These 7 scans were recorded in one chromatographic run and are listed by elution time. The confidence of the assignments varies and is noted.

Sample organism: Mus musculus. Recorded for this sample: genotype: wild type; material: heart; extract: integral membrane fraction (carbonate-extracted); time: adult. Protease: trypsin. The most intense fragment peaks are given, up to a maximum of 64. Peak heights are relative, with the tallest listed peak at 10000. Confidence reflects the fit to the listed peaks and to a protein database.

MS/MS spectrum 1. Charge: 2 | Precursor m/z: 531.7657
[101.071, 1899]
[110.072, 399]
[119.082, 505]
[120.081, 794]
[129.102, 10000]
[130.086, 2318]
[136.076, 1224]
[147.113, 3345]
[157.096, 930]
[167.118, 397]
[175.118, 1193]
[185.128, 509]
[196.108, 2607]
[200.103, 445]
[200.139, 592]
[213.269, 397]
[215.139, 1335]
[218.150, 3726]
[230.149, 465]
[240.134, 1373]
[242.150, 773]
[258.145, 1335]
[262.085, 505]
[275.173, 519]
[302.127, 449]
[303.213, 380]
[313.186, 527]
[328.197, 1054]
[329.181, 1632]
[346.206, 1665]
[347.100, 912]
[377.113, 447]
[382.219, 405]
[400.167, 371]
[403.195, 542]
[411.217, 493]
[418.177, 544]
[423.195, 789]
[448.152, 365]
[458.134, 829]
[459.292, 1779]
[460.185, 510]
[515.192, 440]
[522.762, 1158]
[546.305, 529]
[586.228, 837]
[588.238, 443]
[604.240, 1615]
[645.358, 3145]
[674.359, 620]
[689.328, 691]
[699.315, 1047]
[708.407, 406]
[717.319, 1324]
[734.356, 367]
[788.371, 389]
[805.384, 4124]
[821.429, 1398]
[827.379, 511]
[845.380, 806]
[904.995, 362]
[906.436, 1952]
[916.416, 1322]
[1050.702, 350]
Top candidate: [Formyl]-KTC[Carbamidomethyl]DALQAK, strong
Modified residues: formylation on the N-terminus and carbamidomethylation on C3
Monoisotopic mass: 1061.5175 Da
Error: -0.7 ppm
Protein's organism: Mus musculus
Peak annotations:
[101.071, 1899] <imm(Q)>
[110.072, 399] <?>
[119.082, 505] <?>
[120.081, 794] <?>
[129.102, 10000] <a(1)>
[130.086, 2318] <y(1)-NH3>
[136.076, 1224] <?>
[147.113, 3345] <y(1)>
[157.096, 930] <b(1)>
[167.118, 397] <?>
[175.118, 1193] <?>
[185.128, 509] <AL internal>
[196.108, 2607] <?>
[200.103, 445] <QA internal>
[200.139, 592] <y(2)-H2O>
[213.269, 397] <?>
[215.139, 1335] <?>
[218.150, 3726] <y(2)>
[230.149, 465] <y(4)++>
[240.134, 1373] <b(2)-H2O>
[242.150, 773] <LQ internal>
[258.145, 1335] <b(2)>
[262.085, 505] <TC[Carbamidomethyl] internal>
[275.173, 519] <?>
[302.127, 449] <?>
[303.213, 380] <?>
[313.186, 527] <ALQ internal>
[328.197, 1054] <y(3)-H2O>
[329.181, 1632] <y(3)-NH3>
[346.206, 1665] <y(3)>
[347.100, 912] <C[Carbamidomethyl]DA internal>
[377.113, 447] <TC[Carbamidomethyl]D internal>
[382.219, 405] <?>
[400.167, 371] <b(3)-H2O>
[403.195, 542] <y(7)++>
[411.217, 493] <?>
[418.177, 544] <b(3)>
[423.195, 789] <b(7)++>
[448.152, 365] <TC[Carbamidomethyl]DA internal>
[458.134, 829] <?>
[459.292, 1779] <y(4)>
[460.185, 510] <C[Carbamidomethyl]DAL internal>
[515.192, 440] <b(4)-H2O>
[522.762, 1158] <parent-H2O++>
[546.305, 529] <?>
[586.228, 837] <b(5)-H2O>
[588.238, 443] <?>
[604.240, 1615] <b(5)>
[645.358, 3145] <y(6)>
[674.359, 620] <?>
[689.328, 691] <a(6)>
[699.315, 1047] <b(6)-H2O>
[708.407, 406] <?>
[717.319, 1324] <b(6)>
[734.356, 367] <?>
[788.371, 389] <y(7)-NH3>
[805.384, 4124] <y(7)>
[821.429, 1398] <?>
[827.379, 511] <b(7)-H2O>
[845.380, 806] <b(7)>
[904.995, 362] <?>
[906.436, 1952] <y(8)>
[916.416, 1322] <b(8)>
[1050.702, 350] <?>

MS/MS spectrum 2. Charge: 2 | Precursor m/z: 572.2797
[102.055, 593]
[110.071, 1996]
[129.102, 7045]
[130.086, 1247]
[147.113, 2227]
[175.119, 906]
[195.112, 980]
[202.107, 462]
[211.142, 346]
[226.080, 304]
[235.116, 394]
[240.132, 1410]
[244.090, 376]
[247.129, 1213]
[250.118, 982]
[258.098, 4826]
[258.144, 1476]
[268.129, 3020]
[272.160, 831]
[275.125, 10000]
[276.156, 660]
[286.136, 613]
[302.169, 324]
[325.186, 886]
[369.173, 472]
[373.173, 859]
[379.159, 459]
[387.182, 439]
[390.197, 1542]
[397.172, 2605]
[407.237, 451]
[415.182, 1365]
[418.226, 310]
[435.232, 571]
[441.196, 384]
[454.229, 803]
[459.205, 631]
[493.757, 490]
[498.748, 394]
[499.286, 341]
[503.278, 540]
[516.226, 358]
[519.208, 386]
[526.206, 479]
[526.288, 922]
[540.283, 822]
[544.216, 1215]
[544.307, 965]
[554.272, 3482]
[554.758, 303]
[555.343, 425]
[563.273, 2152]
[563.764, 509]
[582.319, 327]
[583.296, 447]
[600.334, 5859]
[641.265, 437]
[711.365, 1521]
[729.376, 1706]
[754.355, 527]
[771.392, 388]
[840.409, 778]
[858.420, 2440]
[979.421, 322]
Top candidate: [Formyl]-EKEEPLNEK, strong
Modified residues: formylation on the N-terminus
Monoisotopic mass: 1142.5455 Da
Error: -0.6 ppm
Protein's organism: Mus musculus
Peak annotations:
[102.055, 593] <imm(E)>
[110.071, 1996] <?>
[129.102, 7045] <y(1)-H2O>
[130.086, 1247] <y(1)-NH3>
[147.113, 2227] <y(1)>
[175.119, 906] <?>
[195.112, 980] <?>
[202.107, 462] <?>
[211.142, 346] <PL internal>
[226.080, 304] <NE-H2O internal>
[235.116, 394] <?>
[240.132, 1410] <?>
[244.090, 376] <NE internal>
[247.129, 1213] <?>
[250.118, 982] <?>
[258.098, 4826] <?>
[258.144, 1476] <a(2)>
[268.129, 3020] <b(2)-H2O>
[272.160, 831] <?>
[275.125, 10000] <?>
[276.156, 660] <y(2)>
[286.136, 613] <b(2)>
[302.169, 324] <?>
[325.186, 886] <PLN internal>
[369.173, 472] <b(6)-NH3++>
[373.173, 859] <y(3)-NH3>
[379.159, 459] <?>
[387.182, 439] <a(3)>
[390.197, 1542] <y(3)>
[397.172, 2605] <b(3)-H2O>
[407.237, 451] <?>
[415.182, 1365] <b(3)>
[418.226, 310] <?>
[435.232, 571] <?>
[441.196, 384] <?>
[454.229, 803] <EPLN internal>
[459.205, 631] <?>
[493.757, 490] <y(8)++>
[498.748, 394] <?>
[499.286, 341] <?>
[503.278, 540] <y(4)>
[516.226, 358] <a(4)>
[519.208, 386] <?>
[526.206, 479] <b(4)-H2O>
[526.288, 922] <?>
[540.283, 822] <?>
[544.216, 1215] <b(4)>
[544.307, 965] <?>
[554.272, 3482] <?>
[554.758, 303] <?>
[555.343, 425] <?>
[563.273, 2152] <parent-H2O++>
[563.764, 509] <parent-NH3++>
[582.319, 327] <y(5)-H2O>
[583.296, 447] <?>
[600.334, 5859] <y(5)>
[641.265, 437] <b(5)>
[711.365, 1521] <y(6)-H2O>
[729.376, 1706] <y(6)>
[754.355, 527] <b(6)>
[771.392, 388] <?>
[840.409, 778] <y(7)-H2O>
[858.420, 2440] <y(7)>
[979.421, 322] <b(8)-H2O>

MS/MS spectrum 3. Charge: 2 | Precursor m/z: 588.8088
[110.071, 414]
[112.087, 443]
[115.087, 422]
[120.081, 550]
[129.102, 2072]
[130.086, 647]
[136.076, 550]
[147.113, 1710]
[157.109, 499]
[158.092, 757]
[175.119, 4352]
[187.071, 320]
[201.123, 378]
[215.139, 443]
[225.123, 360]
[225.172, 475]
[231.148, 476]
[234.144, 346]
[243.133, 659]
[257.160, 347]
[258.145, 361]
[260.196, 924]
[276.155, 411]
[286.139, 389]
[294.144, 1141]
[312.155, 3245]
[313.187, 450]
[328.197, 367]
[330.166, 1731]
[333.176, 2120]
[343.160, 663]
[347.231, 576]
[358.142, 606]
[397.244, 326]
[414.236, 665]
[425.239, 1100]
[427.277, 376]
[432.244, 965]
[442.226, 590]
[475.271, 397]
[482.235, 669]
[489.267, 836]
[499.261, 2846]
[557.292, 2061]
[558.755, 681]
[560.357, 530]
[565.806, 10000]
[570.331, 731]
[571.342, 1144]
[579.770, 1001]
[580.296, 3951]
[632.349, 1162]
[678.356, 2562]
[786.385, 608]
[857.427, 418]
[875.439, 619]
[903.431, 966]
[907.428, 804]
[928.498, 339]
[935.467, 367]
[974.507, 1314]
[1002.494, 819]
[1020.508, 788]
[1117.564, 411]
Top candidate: RLNDFAS[Formyl]AVR, strong
Modified residues: formylation on S7
Monoisotopic mass: 1175.6047 Da
Error: -1.4 ppm
Protein's organism: Mus musculus
Peak annotations:
[110.071, 414] <?>
[112.087, 443] <imm(R-NH3)>
[115.087, 422] <?>
[120.081, 550] <imm(F)>
[129.102, 2072] <?>
[130.086, 647] <?>
[136.076, 550] <?>
[147.113, 1710] <?>
[157.109, 499] <y(1)-H2O>
[158.092, 757] <y(1)-NH3>
[175.119, 4352] <y(1)>
[187.071, 320] <?>
[201.123, 378] <?>
[215.139, 443] <?>
[225.123, 360] <?>
[225.172, 475] <?>
[231.148, 476] <?>
[234.144, 346] <?>
[243.133, 659] <?>
[257.160, 347] <y(2)-NH3>
[258.145, 361] <?>
[260.196, 924] <?>
[276.155, 411] <?>
[286.139, 389] <S[Formyl]AV internal>
[294.144, 1141] <?>
[312.155, 3245] <?>
[313.187, 450] <?>
[328.197, 367] <y(3)-NH3>
[330.166, 1731] <?>
[333.176, 2120] <?>
[343.160, 663] <LND internal>
[347.231, 576] <?>
[358.142, 606] <?>
[397.244, 326] <?>
[414.236, 665] <?>
[425.239, 1100] <?>
[427.277, 376] <?>
[432.244, 965] <?>
[442.226, 590] <?>
[475.271, 397] <?>
[482.235, 669] <b(4)-NH3>
[489.267, 836] <?>
[499.261, 2846] <b(4)>
[557.292, 2061] <?>
[558.755, 681] <?>
[560.357, 530] <?>
[565.806, 10000] <?>
[570.331, 731] <?>
[571.342, 1144] <?>
[579.770, 1001] <?>
[580.296, 3951] <parent-NH3++>
[632.349, 1162] <?>
[678.356, 2562] <y(6)>
[786.385, 608] <?>
[857.427, 418] <?>
[875.439, 619] <a(8)>
[903.431, 966] <b(8)>
[907.428, 804] <y(8)>
[928.498, 339] <?>
[935.467, 367] <?>
[974.507, 1314] <a(9)>
[1002.494, 819] <b(9)>
[1020.508, 788] <y(9)>
[1117.564, 411] <?>

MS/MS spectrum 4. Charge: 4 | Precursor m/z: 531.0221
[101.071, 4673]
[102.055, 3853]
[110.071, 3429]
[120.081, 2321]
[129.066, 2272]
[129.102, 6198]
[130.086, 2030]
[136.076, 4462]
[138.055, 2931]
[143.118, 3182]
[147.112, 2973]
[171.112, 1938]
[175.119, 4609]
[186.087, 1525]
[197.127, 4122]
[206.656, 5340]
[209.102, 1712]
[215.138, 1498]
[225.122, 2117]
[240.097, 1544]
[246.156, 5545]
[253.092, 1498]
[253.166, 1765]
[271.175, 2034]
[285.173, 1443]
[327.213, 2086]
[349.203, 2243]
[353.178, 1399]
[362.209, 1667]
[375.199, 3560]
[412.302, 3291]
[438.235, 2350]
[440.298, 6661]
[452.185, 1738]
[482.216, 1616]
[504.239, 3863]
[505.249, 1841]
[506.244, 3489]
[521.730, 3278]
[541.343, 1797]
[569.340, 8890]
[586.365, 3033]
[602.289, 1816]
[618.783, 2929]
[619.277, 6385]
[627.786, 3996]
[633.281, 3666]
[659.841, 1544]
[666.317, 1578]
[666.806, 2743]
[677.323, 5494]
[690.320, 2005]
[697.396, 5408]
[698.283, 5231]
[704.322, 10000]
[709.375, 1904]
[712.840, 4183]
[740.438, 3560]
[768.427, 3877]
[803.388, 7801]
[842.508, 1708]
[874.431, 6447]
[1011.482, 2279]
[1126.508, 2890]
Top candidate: LRGIEQAVQS[Formyl]HAVAEEEAR, strong
Modified residues: formylation on S10
Monoisotopic mass: 2120.0610 Da
Error: -0.8 ppm
Protein's organism: Mus musculus
Peak annotations:
[101.071, 4673] <imm(Q)>
[102.055, 3853] <imm(E)>
[110.071, 3429] <imm(H)>
[120.081, 2321] <?>
[129.066, 2272] <?>
[129.102, 6198] <?>
[130.086, 2030] <?>
[136.076, 4462] <?>
[138.055, 2931] <?>
[143.118, 3182] <GI-CO internal>
[147.112, 2973] <?>
[171.112, 1938] <GI internal>
[175.119, 4609] <y(1)>
[186.087, 1525] <?>
[197.127, 4122] <?>
[206.656, 5340] <?>
[209.102, 1712] <HA internal>
[215.138, 1498] <?>
[225.122, 2117] <?>
[240.097, 1544] <?>
[246.156, 5545] <y(2)>
[253.092, 1498] <S[Formyl]H internal>
[253.166, 1765] <b(2)-NH3>
[271.175, 2034] <?>
[285.173, 1443] <b(5)++>
[327.213, 2086] <b(3)>
[349.203, 2243] <b(6)++>
[353.178, 1399] <?>
[362.209, 1667] <?>
[375.199, 3560] <y(3)>
[412.302, 3291] <a(4)>
[438.235, 2350] <?>
[440.298, 6661] <b(4)>
[452.185, 1738] <QS[Formyl]HA internal>
[482.216, 1616] <?>
[504.239, 3863] <y(4)>
[505.249, 1841] <?>
[506.244, 3489] <y(9)++>
[521.730, 3278] <?>
[541.343, 1797] <a(5)>
[569.340, 8890] <b(5)>
[586.365, 3033] <?>
[602.289, 1816] <?>
[618.783, 2929] <y(11)-H2O++>
[619.277, 6385] <y(11)-NH3++>
[627.786, 3996] <y(11)++>
[633.281, 3666] <y(5)>
[659.841, 1544] <b(12)++>
[666.317, 1578] <?>
[666.806, 2743] <?>
[677.323, 5494] <y(12)++>
[690.320, 2005] <?>
[697.396, 5408] <b(6)>
[698.283, 5231] <?>
[704.322, 10000] <y(6)>
[709.375, 1904] <b(13)++>
[712.840, 4183] <y(13)++>
[740.438, 3560] <a(7)>
[768.427, 3877] <b(7)>
[803.388, 7801] <y(7)>
[842.508, 1708] <?>
[874.431, 6447] <y(8)>
[1011.482, 2279] <y(9)>
[1126.508, 2890] <y(10)>

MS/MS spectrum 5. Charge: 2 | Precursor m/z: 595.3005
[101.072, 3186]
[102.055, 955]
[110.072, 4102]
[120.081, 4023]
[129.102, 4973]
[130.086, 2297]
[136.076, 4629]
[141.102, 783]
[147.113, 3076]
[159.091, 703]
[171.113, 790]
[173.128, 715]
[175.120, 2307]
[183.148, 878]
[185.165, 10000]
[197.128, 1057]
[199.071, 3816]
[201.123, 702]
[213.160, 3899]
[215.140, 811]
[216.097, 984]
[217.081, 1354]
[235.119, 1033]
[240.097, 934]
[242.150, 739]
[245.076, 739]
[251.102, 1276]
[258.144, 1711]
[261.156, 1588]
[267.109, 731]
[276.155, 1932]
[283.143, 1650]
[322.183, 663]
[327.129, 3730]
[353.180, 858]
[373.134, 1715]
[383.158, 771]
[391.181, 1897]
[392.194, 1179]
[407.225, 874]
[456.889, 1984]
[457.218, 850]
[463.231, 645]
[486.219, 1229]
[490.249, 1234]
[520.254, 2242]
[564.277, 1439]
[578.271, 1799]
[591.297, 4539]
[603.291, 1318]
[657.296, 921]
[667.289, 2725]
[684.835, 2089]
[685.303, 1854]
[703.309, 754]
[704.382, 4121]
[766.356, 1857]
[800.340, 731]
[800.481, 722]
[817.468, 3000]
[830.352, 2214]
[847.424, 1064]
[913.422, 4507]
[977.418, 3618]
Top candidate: [Formyl]-DTQLITVDEK, very weak or DT[Formyl]QLITVDEK, very weak
Peak annotations for the leading candidate:
[101.072, 3186] <imm(Q)>
[102.055, 955] <imm(E)>
[110.072, 4102] <?>
[120.081, 4023] <?>
[129.102, 4973] <y(1)-H2O>
[130.086, 2297] <y(1)-NH3>
[136.076, 4629] <?>
[141.102, 783] <?>
[147.113, 3076] <y(1)>
[159.091, 703] <?>
[171.113, 790] <?>
[173.128, 715] <?>
[175.120, 2307] <?>
[183.148, 878] <?>
[185.165, 10000] <?>
[197.128, 1057] <?>
[199.071, 3816] <?>
[201.123, 702] <?>
[213.160, 3899] <?>
[215.140, 811] <?>
[216.097, 984] <?>
[217.081, 1354] <a(2)>
[235.119, 1033] <?>
[240.097, 934] <?>
[242.150, 739] <?>
[245.076, 739] <b(2)>
[251.102, 1276] <?>
[258.144, 1711] <y(2)-H2O>
[261.156, 1588] <?>
[267.109, 731] <?>
[276.155, 1932] <y(2)>
[283.143, 1650] <?>
[322.183, 663] <?>
[327.129, 3730] <?>
[353.180, 858] <?>
[373.134, 1715] <b(3)>
[383.158, 771] <?>
[391.181, 1897] <y(3)>
[392.194, 1179] <?>
[407.225, 874] <?>
[456.889, 1984] <?>
[457.218, 850] <?>
[463.231, 645] <?>
[486.219, 1229] <b(4)>
[490.249, 1234] <y(4)>
[520.254, 2242] <?>
[564.277, 1439] <?>
[578.271, 1799] <?>
[591.297, 4539] <y(5)>
[603.291, 1318] <?>
[657.296, 921] <?>
[667.289, 2725] <?>
[684.835, 2089] <?>
[685.303, 1854] <?>
[703.309, 754] <?>
[704.382, 4121] <y(6)>
[766.356, 1857] <?>
[800.340, 731] <?>
[800.481, 722] <?>
[817.468, 3000] <y(7)>
[830.352, 2214] <?>
[847.424, 1064] <?>
[913.422, 4507] <?>
[977.418, 3618] <?>

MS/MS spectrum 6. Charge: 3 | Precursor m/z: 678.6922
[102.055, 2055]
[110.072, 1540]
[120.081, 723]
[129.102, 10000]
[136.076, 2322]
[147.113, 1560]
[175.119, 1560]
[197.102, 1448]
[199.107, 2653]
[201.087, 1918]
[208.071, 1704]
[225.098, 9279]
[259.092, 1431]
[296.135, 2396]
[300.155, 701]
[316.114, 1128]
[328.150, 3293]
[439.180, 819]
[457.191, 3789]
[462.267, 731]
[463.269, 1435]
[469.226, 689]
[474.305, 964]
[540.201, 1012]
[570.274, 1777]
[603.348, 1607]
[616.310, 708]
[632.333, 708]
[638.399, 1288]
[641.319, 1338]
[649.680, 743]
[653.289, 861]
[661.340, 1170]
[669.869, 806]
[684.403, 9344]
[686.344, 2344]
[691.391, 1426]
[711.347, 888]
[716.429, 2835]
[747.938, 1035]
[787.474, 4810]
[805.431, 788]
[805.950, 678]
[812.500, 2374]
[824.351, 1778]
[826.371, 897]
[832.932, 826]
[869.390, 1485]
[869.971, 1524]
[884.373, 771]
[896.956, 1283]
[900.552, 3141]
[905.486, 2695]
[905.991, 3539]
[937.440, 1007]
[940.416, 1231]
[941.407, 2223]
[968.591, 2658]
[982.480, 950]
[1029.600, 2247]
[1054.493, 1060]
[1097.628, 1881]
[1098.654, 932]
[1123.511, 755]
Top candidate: SHAEDLGNLEGVKPAVLT[Formyl]R, strong
Modified residues: formylation on T18
Monoisotopic mass: 2033.0542 Da
Error: +0.3 ppm
Protein's organism: Mus musculus
Peak annotations:
[102.055, 2055] <imm(E)>
[110.072, 1540] <imm(H)>
[120.081, 723] <?>
[129.102, 10000] <?>
[136.076, 2322] <?>
[147.113, 1560] <?>
[175.119, 1560] <y(1)>
[197.102, 1448] <a(2)>
[199.107, 2653] <?>
[201.087, 1918] <?>
[208.071, 1704] <?>
[225.098, 9279] <b(2)>
[259.092, 1431] <?>
[296.135, 2396] <b(3)>
[300.155, 701] <LEG internal>
[316.114, 1128] <AED internal>
[328.150, 3293] <?>
[439.180, 819] <?>
[457.191, 3789] <?>
[462.267, 731] <?>
[463.269, 1435] <?>
[469.226, 689] <b(9)++>
[474.305, 964] <?>
[540.201, 1012] <b(5)>
[570.274, 1777] <?>
[603.348, 1607] <?>
[616.310, 708] <?>
[632.333, 708] <?>
[638.399, 1288] <?>
[641.319, 1338] <?>
[649.680, 743] <y(18)+++>
[653.289, 861] <b(6)>
[661.340, 1170] <?>
[669.869, 806] <?>
[684.403, 9344] <y(6)>
[686.344, 2344] <?>
[691.391, 1426] <y(13)++>
[711.347, 888] <?>
[716.429, 2835] <?>
[747.938, 1035] <y(14)++>
[787.474, 4810] <?>
[805.431, 788] <?>
[805.950, 678] <?>
[812.500, 2374] <y(7)>
[824.351, 1778] <b(8)>
[826.371, 897] <?>
[832.932, 826] <?>
[869.390, 1485] <?>
[869.971, 1524] <y(16)++>
[884.373, 771] <?>
[896.956, 1283] <?>
[900.552, 3141] <?>
[905.486, 2695] <y(17)++>
[905.991, 3539] <y(17)++ M+1>
[937.440, 1007] <b(9)>
[940.416, 1231] <?>
[941.407, 2223] <?>
[968.591, 2658] <y(9)>
[982.480, 950] <?>
[1029.600, 2247] <?>
[1054.493, 1060] <?>
[1097.628, 1881] <y(10)>
[1098.654, 932] <?>
[1123.511, 755] <b(11)>

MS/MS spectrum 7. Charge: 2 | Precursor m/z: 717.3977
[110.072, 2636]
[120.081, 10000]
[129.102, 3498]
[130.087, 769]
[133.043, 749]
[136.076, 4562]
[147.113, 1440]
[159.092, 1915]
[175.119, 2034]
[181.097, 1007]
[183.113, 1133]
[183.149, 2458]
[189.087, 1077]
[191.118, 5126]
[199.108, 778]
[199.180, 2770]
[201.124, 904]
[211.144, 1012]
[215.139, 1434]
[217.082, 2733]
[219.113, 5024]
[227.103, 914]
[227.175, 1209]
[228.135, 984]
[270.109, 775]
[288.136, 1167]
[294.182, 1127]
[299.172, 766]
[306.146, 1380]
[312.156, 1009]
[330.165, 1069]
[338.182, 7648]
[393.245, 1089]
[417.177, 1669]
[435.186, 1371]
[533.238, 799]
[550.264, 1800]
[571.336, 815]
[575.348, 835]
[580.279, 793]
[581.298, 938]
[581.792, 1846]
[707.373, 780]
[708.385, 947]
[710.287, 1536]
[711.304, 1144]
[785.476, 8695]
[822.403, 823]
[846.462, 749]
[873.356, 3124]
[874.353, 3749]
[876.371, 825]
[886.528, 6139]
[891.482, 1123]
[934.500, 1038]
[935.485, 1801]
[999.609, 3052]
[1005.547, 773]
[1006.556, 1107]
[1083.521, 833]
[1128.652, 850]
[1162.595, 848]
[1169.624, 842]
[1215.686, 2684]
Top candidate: FASEITPITIS[Formyl]VK, weak or FASEITPIT[Formyl]ISVK, very weak
Protein's organism: Mus musculus
Peak annotations for the leading candidate:
[110.072, 2636] <?>
[120.081, 10000] <imm(F)>
[129.102, 3498] <y(1)-H2O>
[130.087, 769] <y(1)-NH3>
[133.043, 749] <?>
[136.076, 4562] <?>
[147.113, 1440] <y(1)>
[159.092, 1915] <?>
[175.119, 2034] <?>
[181.097, 1007] <TP-H2O internal>
[183.113, 1133] <?>
[183.149, 2458] <PI-CO internal>
[189.087, 1077] <SE-CO internal>
[191.118, 5126] <a(2)>
[199.108, 778] <TP internal>
[199.180, 2770] <?>
[201.124, 904] <?>
[211.144, 1012] <PI internal>
[215.139, 1434] <IT internal>
[217.082, 2733] <SE internal>
[219.113, 5024] <b(2)>
[227.103, 914] <?>
[227.175, 1209] <?>
[228.135, 984] <?>
[270.109, 775] <?>
[288.136, 1167] <b(3)-H2O>
[294.182, 1127] <?>
[299.172, 766] <?>
[306.146, 1380] <b(3)>
[312.156, 1009] <SEI-H2O internal>
[330.165, 1069] <SEI internal>
[338.182, 7648] <?>
[393.245, 1089] <y(7)++>
[417.177, 1669] <b(4)-H2O>
[435.186, 1371] <b(4)>
[533.238, 799] <?>
[550.264, 1800] <?>
[571.336, 815] <?>
[575.348, 835] <?>
[580.279, 793] <?>
[581.298, 938] <?>
[581.792, 1846] <?>
[707.373, 780] <?>
[708.385, 947] <?>
[710.287, 1536] <?>
[711.304, 1144] <?>
[785.476, 8695] <y(7)>
[822.403, 823] <?>
[846.462, 749] <?>
[873.356, 3124] <?>
[874.353, 3749] <?>
[876.371, 825] <?>
[886.528, 6139] <y(8)>
[891.482, 1123] <?>
[934.500, 1038] <?>
[935.485, 1801] <?>
[999.609, 3052] <y(9)>
[1005.547, 773] <?>
[1006.556, 1107] <?>
[1083.521, 833] <?>
[1128.652, 850] <y(10)>
[1162.595, 848] <?>
[1169.624, 842] <?>
[1215.686, 2684] <y(11)>